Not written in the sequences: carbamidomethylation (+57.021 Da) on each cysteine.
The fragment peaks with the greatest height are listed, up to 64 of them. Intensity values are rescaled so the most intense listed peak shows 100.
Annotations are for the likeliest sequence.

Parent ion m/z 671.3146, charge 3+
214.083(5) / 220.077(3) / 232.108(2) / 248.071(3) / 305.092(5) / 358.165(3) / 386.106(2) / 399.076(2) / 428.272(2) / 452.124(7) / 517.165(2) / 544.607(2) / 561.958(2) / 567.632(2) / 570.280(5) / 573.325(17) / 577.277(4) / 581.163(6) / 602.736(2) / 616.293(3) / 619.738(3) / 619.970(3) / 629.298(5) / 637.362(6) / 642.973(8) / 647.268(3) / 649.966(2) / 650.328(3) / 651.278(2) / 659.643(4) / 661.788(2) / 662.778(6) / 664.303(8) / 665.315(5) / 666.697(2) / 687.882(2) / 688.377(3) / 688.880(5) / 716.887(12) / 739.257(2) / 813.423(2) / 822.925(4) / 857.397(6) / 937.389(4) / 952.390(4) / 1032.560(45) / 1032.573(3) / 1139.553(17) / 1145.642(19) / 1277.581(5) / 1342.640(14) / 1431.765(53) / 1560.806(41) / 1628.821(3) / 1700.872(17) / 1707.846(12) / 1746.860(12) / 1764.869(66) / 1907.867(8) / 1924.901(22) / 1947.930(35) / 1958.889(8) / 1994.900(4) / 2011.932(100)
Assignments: 220.077: a_2; 248.071: b_2; 305.092: b_3; 428.272: y_3; 452.124: b_4; 573.325: y_10 2+; 581.163: b_5; 637.362: y_11 2+; 665.315: precursor-H2O 3+; 687.882: y_12 2+; 688.377: y_12 2+ 13C; 1032.560: y_9; 1145.642: y_10; 1431.765: y_13; 1560.806: y_14; 1700.872: y_16-CH4SO; 1707.846: y_15; 1746.860: y_16-H2O; 1764.869: y_16; 1907.867: y_17-NH3; 1924.901: y_17; 2011.932: precursor
Proposed sequence: SCGM[Oxidation]EGTQLPSTTAFRPR (0.99)
PTMs: oxidation on M4
Elemental formula: C82H134N26O29S2
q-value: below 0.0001
Protein's organism: Akkermansia muciniphila
Order taken from the database: P10-F15, R16-R18

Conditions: Source species: Akkermansia muciniphila ATCC BAA-835. Recorded for this sample: strain: ATCC BAA-835; treatment: monoculture; medium: BHI base medium; material: cell pellet; time: 24 h. Peptides were generated by digestion with trypsin. Data were collected on timsTOF Pro.